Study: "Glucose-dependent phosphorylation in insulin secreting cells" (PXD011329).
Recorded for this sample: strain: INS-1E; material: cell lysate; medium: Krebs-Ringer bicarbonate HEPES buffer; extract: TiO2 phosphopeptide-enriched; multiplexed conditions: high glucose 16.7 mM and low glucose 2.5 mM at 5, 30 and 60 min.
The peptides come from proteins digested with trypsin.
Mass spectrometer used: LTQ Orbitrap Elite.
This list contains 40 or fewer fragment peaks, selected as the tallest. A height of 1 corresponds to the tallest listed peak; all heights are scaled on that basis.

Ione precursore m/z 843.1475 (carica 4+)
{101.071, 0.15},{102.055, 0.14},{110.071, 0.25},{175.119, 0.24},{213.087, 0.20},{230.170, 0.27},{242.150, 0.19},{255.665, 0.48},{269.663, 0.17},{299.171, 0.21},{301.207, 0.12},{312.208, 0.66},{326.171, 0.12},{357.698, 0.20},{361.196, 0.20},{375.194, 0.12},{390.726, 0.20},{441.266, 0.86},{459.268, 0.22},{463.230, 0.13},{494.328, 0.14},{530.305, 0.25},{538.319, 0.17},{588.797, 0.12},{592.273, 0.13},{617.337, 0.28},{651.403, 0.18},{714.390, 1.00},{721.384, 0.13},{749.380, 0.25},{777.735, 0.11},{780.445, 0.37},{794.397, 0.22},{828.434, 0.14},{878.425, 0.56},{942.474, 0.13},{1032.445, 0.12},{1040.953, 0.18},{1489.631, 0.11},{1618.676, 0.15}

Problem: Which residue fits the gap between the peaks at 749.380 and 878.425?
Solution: The residue matching the gap of 129.045 is glutamate (E), residue mass 129.043.

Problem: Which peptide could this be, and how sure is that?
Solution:
- (+229.16)-AAS(+79.97)PLELQGLPDLHEEC(+57.02)EENNPSAGNLR [almost certain, 99%]

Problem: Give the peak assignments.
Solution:
* 101.071 = imm(Q)
* 102.055 = imm(E)
* 110.071 = imm(H)
* 175.119 = y1
* 213.087 = internal-PD
* 230.170 = intact tag
* 242.150 = internal-LQ
* 299.171 = internal-LQG
* 301.207 = b1
* 326.171 = internal-LPD
* 357.698 = y7^2
* 441.266 = b3-H3PO4
* 459.268 = y4
* 463.230 = y9-NH3^2
* 530.305 = y5
* 538.319 = b4-H3PO4
* 592.273 = y11-NH3^2
* 617.337 = y6
* 651.403 = b5-H3PO4
* 714.390 = y7
* 721.384 = a5
* 749.380 = b5
* 780.445 = b6-H3PO4
* 828.434 = y8
* 878.425 = b6
* 942.474 = y9
* 1032.445 = y18-NH3^2
* 1040.953 = y18^2
* 1489.631 = y13
* 1618.676 = y14

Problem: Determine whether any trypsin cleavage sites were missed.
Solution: Missed sites: 0.